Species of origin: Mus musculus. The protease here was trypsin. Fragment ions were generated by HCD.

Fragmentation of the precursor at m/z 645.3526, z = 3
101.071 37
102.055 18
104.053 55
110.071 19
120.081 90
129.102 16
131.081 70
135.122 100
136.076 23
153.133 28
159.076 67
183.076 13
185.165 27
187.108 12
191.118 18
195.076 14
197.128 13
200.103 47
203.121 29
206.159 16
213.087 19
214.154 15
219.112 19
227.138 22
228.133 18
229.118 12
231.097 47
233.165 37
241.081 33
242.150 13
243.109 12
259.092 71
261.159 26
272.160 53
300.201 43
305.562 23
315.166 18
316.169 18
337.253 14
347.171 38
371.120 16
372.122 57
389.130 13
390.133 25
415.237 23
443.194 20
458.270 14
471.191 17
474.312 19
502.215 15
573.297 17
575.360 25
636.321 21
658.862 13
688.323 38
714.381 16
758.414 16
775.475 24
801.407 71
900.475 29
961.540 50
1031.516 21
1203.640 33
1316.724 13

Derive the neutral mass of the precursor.
In daltons, 1933.036, from (m/z − 1.00728) × 3.

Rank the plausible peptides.
SALFAQINQGESITHALK[+6.0201]
Confidence: high

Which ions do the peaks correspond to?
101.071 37 immonium Q
102.055 18 immonium E
104.053 55 unassigned
110.071 19 immonium H
120.081 90 immonium F
129.102 16 unassigned
131.081 70 a2
135.122 100 y1-H2O
136.076 23 unassigned
153.133 28 y1
159.076 67 b2
183.076 13 unassigned
185.165 27 unassigned
187.108 12 unassigned
191.118 18 unassigned
195.076 14 unassigned
197.128 13 unassigned
200.103 47 unassigned
203.121 29 unassigned
206.159 16 unassigned
213.087 19 unassigned
214.154 15 unassigned
219.112 19 unassigned
227.138 22 unassigned
228.133 18 unassigned
229.118 12 unassigned
231.097 47 unassigned
233.165 37 unassigned
241.081 33 unassigned
242.150 13 unassigned
243.109 12 unassigned
259.092 71 unassigned
261.159 26 unassigned
272.160 53 b3
300.201 43 unassigned
305.562 23 unassigned
315.166 18 unassigned
316.169 18 unassigned
337.253 14 y3
347.171 38 internal FAQ
371.120 16 unassigned
372.122 57 unassigned
389.130 13 unassigned
390.133 25 unassigned
415.237 23 unassigned
443.194 20 unassigned
458.270 14 unassigned
471.191 17 unassigned
474.312 19 y4
502.215 15 unassigned
573.297 17 unassigned
575.360 25 y5
636.321 21 unassigned
658.862 13 y12^2
688.323 38 unassigned
714.381 16 b7-NH3
758.414 16 y14^2
775.475 24 y7
801.407 71 unassigned
900.475 29 unassigned
961.540 50 y9
1031.516 21 unassigned
1203.640 33 y11
1316.724 13 y12

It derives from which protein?
Adenylyl cyclase-associated protein 1 (Cap1, P40124), residues 254 to 271.

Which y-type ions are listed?
y1, y3, y4, y5, y7, y9, y11, y12 and y14.

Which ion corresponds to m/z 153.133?
m/z 153.133: y1, the last residue (K), charge 1+.

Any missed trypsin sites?
No missed sites.